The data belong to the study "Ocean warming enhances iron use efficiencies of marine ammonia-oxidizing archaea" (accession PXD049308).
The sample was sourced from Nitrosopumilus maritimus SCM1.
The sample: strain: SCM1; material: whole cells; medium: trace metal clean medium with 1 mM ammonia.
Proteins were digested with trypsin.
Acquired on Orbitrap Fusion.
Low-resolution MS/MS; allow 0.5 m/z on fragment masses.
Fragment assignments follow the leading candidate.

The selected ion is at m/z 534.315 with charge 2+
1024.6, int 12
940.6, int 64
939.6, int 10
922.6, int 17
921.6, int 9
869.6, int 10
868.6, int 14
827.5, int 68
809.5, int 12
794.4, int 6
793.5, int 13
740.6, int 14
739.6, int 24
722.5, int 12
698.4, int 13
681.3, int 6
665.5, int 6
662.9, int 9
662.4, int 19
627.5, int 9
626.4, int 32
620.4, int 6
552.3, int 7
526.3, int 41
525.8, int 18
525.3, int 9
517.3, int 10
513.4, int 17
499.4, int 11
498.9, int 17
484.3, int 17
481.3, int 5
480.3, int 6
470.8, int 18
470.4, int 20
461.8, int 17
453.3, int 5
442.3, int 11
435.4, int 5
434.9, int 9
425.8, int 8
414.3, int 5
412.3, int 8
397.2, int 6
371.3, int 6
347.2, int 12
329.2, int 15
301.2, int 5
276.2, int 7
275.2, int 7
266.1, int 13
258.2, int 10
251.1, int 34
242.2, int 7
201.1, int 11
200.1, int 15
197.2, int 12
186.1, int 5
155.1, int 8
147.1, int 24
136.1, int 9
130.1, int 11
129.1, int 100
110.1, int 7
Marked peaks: 110.1: immonium H; 129.1: y1-H2O; 147.1: y1; 266.1: y2-H2O; 371.3: y3; 397.2: y7-H2O++; 453.3: b4-H2O; 470.4: y8++; 484.3: y4; 525.3: precursor-H2O++; 793.5: y7-H2O; 921.6: b8; 922.6: y8-NH3; 939.6: y8
Top hit: QKDVLLSHK [0.70]; KAGAEIITHK [0.15]
More than one peptide fits the precursor and some of the fragments.
Observed mass: 1066.615 Da